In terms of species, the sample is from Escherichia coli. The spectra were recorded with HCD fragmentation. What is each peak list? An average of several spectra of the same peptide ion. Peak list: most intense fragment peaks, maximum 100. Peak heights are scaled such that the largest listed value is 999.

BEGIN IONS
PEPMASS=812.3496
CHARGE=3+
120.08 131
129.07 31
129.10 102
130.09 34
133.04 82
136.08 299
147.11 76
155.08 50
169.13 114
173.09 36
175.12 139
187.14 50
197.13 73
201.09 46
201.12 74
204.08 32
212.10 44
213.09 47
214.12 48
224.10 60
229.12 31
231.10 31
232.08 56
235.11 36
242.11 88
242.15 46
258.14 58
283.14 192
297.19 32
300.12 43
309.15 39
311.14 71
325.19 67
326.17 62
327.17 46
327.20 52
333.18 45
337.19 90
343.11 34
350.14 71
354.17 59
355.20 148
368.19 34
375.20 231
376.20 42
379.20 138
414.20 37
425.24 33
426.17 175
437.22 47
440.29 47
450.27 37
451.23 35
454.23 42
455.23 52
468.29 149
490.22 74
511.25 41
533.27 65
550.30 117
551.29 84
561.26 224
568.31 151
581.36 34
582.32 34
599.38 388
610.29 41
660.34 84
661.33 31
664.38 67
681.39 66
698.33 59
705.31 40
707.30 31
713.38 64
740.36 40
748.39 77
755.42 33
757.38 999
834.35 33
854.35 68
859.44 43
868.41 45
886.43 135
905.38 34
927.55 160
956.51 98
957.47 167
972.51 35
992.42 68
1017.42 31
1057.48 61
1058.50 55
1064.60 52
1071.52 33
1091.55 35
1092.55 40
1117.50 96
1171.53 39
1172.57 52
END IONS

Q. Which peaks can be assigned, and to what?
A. 120.08 imm F, 133.04 imm C(cam), 136.08 imm Y, 155.08 internal AT-H2O, 169.13 internal PV-CO, 173.09 internal AT, 175.12 y1, 197.13 internal PV, 201.09 internal AE, 201.12 internal DI-CO, 204.08 internal C(cam)A-CO, 213.09 internal TE-H2O, 229.12 internal DI, 231.10 internal TE, 232.08 internal C(cam)A, 235.11 internal YA, 283.14 a2, 311.14 b2, 326.17 internal EPV, 375.20 y3, 376.20 y3 M+1, 379.20 y7^2+, 426.17 b3, 454.23 internal PVADA, 490.22 y4, 561.26 y5, 610.29 b5, 660.34 y6, 661.33 y6 M+1, 707.30 b6-H2O, 740.36 y7-NH3, 757.38 y7, 854.35 b7, 868.41 y8-H2O, 886.43 y8, 957.47 y9, 1017.42 b8, 1117.50 y10

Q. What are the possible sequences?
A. {"YFDIADEYATEC(cam)AEPVADAER": "99%"}

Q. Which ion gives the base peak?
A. The m/z 757.38 peak is y7, meaning the last 7 residues (PVADAER), charge 1+.